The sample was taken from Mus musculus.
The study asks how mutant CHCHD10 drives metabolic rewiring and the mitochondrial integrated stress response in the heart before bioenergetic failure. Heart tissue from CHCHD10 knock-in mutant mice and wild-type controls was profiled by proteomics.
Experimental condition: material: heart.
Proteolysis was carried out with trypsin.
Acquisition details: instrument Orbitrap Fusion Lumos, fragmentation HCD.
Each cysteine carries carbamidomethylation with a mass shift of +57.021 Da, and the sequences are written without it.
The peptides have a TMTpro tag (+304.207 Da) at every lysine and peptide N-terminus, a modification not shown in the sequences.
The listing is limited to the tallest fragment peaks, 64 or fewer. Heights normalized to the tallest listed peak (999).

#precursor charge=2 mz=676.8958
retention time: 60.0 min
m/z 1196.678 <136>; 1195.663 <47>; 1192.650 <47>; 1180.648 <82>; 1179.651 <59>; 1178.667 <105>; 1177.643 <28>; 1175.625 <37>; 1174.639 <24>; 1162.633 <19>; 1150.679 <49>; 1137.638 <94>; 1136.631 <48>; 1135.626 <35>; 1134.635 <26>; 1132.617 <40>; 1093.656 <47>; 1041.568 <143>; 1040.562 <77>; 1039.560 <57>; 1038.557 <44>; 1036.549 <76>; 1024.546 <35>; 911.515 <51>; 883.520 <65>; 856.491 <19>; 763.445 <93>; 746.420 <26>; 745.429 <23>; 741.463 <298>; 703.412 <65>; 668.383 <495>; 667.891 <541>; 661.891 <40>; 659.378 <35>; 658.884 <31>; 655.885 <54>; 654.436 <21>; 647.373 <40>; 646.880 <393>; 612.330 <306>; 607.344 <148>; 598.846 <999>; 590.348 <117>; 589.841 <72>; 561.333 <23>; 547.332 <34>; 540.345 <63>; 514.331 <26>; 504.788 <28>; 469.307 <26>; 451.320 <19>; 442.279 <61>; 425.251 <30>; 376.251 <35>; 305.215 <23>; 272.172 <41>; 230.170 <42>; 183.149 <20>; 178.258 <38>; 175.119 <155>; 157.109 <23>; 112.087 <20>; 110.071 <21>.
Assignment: AVDSLVPIGR plus a sodium ion in place of a proton (+21.982 Da), site not determined - fairly confident
Peak identities: y1 175.119, y4 442.279, y6 654.436, y7 741.463, b1 376.251, b3 612.330, b6 911.515, b9 1178.667, y1-H2O 157.109, y4-NH3 425.251, a6 883.520, a9 1150.679, parent-H2O 2+ 667.891, parent-NH3 2+ 668.383, R-NH3 immonium 112.087, intact tag 305.215